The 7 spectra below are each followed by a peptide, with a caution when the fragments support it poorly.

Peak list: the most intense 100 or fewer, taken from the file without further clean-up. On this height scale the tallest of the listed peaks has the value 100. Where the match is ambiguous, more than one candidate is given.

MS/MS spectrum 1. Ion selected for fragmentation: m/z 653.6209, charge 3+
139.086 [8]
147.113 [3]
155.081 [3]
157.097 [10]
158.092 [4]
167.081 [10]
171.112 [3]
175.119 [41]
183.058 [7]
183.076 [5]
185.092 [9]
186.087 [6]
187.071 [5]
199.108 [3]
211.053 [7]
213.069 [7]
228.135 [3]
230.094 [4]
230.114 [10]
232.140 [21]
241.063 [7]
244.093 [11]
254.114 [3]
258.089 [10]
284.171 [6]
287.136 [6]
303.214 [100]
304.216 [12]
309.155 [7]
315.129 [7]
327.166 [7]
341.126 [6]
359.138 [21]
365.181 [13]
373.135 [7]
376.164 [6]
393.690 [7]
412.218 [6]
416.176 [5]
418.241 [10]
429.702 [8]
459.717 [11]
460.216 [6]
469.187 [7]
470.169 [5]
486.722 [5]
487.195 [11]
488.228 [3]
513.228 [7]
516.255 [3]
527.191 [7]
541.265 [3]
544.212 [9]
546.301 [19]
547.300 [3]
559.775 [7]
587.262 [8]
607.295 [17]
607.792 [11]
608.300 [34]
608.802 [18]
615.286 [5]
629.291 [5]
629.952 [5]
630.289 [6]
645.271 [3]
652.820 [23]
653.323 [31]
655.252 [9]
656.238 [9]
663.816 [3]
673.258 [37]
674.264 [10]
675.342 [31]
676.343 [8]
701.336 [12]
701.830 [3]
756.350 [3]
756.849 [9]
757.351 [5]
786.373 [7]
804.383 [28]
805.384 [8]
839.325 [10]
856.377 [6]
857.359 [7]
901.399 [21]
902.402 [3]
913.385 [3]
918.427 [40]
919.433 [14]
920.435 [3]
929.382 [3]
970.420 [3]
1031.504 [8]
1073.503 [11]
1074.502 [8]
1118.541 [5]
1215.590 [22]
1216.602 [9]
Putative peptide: unassigned

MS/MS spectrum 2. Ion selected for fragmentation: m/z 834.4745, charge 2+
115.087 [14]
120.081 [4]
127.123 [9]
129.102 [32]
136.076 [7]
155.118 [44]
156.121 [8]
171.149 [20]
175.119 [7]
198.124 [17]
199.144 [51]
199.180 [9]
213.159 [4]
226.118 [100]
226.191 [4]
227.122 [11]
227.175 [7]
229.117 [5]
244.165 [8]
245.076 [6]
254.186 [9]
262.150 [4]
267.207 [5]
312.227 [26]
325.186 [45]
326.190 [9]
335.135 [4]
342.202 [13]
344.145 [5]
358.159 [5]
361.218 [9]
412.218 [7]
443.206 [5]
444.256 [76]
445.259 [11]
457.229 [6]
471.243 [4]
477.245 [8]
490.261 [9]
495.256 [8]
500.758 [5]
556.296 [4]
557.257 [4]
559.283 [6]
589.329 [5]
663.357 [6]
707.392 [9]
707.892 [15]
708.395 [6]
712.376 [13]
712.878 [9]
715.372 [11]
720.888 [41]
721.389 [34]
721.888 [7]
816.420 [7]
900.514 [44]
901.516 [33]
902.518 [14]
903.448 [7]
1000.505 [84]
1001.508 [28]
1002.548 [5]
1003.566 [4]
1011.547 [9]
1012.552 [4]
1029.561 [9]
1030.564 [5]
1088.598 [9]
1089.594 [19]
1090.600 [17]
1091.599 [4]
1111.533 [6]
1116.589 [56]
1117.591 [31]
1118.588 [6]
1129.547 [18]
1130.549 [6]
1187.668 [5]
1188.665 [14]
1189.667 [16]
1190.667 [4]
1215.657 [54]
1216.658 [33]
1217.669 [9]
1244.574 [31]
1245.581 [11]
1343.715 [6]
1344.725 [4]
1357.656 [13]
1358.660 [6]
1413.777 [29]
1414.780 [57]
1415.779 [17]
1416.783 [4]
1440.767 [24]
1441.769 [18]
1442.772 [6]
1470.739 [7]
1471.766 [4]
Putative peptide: unidentified

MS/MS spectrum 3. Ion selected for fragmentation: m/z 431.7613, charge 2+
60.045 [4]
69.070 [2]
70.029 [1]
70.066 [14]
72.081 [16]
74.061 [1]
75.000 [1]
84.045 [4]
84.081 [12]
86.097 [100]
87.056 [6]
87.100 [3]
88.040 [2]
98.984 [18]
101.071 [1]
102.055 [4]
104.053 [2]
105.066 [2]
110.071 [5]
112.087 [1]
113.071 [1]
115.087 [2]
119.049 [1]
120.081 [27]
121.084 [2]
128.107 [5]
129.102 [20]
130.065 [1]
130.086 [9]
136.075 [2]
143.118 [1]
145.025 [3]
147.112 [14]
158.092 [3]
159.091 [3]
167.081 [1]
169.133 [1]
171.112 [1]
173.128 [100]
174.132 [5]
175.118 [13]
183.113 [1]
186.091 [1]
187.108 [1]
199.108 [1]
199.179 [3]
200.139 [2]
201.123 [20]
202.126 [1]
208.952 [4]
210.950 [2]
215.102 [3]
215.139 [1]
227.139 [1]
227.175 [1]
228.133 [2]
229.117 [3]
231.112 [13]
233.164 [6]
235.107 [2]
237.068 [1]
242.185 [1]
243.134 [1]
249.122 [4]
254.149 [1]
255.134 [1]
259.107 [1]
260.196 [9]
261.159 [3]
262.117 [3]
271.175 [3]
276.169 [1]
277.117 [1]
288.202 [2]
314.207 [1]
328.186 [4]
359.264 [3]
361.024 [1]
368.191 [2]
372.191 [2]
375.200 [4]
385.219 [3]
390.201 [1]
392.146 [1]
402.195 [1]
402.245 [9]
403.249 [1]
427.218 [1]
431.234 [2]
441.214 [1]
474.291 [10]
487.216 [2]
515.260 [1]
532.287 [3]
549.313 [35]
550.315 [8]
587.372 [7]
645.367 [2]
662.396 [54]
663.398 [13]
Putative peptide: SILFNLR
Probability correct: 0.85
Chemical formula: C40H67N11O10
Monoisotopic mass: 861.5072 Da
Matched intensity: 65%
Bond coverage: 5 of 6
Peak annotations:
a1	60.045
imm(L/I)	86.097
imm(N)	87.056
imm(L/I) iso1	87.100
imm(R-NH3)	112.087
imm(F)	120.081
imm(F) iso1	121.084
y1-NH3	158.092
a2	173.128
a2 iso1	174.132
y1	175.118
b2-H2O	183.113
int IL-CO	199.179
int NL-CO	200.139
b2	201.123
b2 iso1	202.126
int IL	227.175
int NL	228.133
int LF-CO	233.164
int LF	261.159
int FN	262.117
y2-NH3	271.175
y2	288.202
b3	314.207
int LFN	375.200
y3-NH3	385.219
y3	402.245
y3 iso1	403.249
y4-NH3	532.287
y4	549.313
y4 iso1	550.315
y5-NH3	645.367
y5	662.396
y5 iso1	663.398

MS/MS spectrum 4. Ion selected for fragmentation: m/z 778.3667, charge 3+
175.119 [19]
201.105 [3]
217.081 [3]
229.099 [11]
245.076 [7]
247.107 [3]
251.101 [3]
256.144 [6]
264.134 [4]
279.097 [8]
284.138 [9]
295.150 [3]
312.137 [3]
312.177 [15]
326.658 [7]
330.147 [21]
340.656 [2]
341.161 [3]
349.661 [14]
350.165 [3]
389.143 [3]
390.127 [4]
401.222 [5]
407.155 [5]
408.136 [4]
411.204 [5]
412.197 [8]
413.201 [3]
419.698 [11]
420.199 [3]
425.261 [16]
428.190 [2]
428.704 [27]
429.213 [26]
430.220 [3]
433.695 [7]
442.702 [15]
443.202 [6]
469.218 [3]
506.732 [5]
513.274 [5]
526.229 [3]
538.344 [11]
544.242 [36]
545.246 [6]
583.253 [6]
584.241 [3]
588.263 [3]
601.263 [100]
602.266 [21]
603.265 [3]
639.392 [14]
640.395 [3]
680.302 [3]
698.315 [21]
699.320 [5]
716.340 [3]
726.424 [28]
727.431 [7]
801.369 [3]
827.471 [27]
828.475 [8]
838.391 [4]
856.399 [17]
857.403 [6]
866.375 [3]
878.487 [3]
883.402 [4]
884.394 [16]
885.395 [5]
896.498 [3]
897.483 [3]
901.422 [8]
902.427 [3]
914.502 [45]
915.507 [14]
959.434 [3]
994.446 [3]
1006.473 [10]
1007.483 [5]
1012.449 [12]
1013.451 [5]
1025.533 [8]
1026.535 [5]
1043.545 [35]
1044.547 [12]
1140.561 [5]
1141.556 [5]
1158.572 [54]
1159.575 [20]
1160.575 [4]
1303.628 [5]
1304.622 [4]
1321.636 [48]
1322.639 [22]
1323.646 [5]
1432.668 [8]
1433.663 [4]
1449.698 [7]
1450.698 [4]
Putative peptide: no peptide assigned

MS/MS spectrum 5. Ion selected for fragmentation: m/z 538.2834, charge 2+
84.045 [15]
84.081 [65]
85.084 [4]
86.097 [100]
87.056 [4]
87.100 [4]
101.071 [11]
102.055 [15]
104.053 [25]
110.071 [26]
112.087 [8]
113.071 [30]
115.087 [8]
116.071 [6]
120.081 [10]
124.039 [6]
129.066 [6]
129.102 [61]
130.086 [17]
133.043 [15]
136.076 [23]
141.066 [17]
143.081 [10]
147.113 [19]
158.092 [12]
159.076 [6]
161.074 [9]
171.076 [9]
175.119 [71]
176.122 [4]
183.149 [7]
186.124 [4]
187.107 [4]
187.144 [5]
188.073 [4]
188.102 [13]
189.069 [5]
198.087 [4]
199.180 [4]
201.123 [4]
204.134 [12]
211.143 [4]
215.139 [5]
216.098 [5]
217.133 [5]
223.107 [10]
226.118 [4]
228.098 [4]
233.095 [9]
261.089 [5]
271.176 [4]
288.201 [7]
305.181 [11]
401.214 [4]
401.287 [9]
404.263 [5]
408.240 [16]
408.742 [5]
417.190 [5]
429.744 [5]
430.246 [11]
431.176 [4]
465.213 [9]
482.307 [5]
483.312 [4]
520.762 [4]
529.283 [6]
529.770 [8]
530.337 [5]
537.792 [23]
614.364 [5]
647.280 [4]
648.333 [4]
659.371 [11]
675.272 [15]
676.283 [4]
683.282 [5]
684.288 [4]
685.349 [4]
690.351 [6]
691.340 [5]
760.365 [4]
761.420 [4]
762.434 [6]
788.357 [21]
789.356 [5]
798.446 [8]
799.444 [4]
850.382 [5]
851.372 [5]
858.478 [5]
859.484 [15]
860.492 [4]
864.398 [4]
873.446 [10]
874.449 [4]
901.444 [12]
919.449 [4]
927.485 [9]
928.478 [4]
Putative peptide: MEREELLR
Probability correct: 0.90
Chemical formula: C44H78N14O15S
Monoisotopic mass: 1074.5492 Da
Matched intensity: 39%
Bond coverage: 5 of 7
Source protein: Golgi SNAP receptor complex member 1 (5568529, A0A8W7HMA3)
Species: Aedes aegypti
Peak annotations:
imm(E-H2O)	84.045
imm(L/I)	86.097
imm(L/I) iso1	87.100
imm(E)	102.055
imm(M)	104.053
imm(R-NH3)	112.087
y1-NH3	158.092
y1	175.119
y1 iso1	176.122
a2	233.095
b2	261.089
y2-NH3	271.176
y2	288.201
y3	401.287
y6(2+)	408.240
y6(2+) iso1	408.742
b3	417.190
precursor-NH3(2+)	529.770
a5	647.280
y5	659.371
b5	675.272
a6	760.365
b6	788.357
b6 iso1	789.356
y6-NH3	798.446
y6-NH3 iso1	799.444
a7	873.446
a7 iso1	874.449
b7	901.444
y7-NH3	927.485

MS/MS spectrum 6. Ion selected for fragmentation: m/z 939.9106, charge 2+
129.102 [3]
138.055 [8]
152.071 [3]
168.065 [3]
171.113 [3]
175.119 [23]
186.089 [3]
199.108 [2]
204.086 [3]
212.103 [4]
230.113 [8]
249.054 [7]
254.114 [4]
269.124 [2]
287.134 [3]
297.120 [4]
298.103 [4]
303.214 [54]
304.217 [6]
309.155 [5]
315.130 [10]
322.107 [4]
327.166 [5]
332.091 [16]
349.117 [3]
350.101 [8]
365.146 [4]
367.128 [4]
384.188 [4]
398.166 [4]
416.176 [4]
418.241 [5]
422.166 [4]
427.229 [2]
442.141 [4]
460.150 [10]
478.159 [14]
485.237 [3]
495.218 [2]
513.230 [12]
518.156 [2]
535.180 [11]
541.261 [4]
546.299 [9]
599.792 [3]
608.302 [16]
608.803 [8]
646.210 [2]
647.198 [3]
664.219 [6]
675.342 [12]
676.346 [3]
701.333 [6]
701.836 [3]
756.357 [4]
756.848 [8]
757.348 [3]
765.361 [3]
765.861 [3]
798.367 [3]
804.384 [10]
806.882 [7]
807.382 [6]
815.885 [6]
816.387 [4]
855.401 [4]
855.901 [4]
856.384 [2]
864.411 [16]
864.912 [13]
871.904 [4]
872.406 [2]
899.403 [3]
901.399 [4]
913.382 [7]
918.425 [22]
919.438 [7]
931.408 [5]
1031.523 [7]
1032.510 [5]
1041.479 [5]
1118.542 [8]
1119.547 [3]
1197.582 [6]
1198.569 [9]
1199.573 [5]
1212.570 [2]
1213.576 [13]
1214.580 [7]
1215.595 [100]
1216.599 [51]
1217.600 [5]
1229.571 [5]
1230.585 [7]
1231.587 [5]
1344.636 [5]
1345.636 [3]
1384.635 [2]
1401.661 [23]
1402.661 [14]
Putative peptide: unknown

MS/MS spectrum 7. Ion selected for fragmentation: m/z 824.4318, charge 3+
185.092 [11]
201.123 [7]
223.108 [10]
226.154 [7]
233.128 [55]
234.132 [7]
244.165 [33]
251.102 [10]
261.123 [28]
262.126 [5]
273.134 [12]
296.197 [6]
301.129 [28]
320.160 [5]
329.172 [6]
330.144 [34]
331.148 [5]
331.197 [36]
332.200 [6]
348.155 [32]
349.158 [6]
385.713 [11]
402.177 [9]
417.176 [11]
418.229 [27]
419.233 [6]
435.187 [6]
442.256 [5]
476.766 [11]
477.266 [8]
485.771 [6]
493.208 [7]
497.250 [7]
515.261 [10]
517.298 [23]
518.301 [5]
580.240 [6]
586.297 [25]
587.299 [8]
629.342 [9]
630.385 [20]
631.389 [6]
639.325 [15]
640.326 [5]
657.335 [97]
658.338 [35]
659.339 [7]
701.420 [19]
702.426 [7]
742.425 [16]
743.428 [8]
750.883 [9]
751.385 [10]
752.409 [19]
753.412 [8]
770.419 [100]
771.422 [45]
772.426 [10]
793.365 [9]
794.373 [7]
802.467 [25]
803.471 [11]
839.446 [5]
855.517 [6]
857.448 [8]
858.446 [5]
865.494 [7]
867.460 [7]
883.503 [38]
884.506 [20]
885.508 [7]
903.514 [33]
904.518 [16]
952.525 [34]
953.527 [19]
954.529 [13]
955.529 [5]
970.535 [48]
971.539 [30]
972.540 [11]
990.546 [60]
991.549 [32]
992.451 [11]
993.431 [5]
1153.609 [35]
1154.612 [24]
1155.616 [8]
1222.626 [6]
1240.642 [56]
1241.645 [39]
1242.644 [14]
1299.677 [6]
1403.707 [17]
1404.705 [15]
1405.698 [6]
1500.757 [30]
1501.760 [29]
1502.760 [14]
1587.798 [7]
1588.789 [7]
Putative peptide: unknown

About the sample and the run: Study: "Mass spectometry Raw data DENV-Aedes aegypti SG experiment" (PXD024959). Species in the dataset: Aedes aegypti and Dengue virus. Digestion of the proteins employed trypsin.